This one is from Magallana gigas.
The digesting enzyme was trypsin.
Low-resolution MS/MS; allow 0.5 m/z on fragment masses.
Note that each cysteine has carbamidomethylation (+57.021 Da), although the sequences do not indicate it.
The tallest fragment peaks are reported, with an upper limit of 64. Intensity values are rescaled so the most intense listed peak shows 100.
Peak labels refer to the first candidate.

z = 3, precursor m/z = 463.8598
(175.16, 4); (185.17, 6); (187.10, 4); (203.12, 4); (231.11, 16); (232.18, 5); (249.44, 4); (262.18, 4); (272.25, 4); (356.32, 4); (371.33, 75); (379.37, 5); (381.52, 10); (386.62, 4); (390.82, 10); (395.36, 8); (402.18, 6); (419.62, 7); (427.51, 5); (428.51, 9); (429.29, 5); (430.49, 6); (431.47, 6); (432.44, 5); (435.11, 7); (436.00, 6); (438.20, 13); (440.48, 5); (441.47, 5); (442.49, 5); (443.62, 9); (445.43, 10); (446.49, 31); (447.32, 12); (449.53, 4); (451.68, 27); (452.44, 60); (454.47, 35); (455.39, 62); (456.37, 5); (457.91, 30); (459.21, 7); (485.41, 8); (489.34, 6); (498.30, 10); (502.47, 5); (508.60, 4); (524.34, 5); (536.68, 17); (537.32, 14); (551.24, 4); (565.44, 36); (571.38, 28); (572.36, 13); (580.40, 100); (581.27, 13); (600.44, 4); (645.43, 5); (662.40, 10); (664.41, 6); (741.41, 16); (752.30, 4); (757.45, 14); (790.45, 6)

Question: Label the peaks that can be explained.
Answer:
y1+: 175.16
y3+: 395.36
y6++: 390.82
y7++: 455.39
y8++: 536.68
y9++: 580.40
b2+: 231.11
b8++: 498.30
a2+: 203.12
prec-H2O+++: 457.91

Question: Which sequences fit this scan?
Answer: {"DDSYERNDYGR": 0.99}

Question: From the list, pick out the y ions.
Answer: y1, y3, y6, y7, y8 and y9.

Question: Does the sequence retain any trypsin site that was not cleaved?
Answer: Missed cleavage count: 1; located after R6.

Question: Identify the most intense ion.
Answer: The ion observed at m/z 580.40 is y9++. It represents the last 9 residues (SYERNDYGR), charge 2+.

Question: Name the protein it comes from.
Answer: SH3 domain-containing protein (A0A8W8NMK0), residues 25 to 35; it is shared, with other genes numbering 2.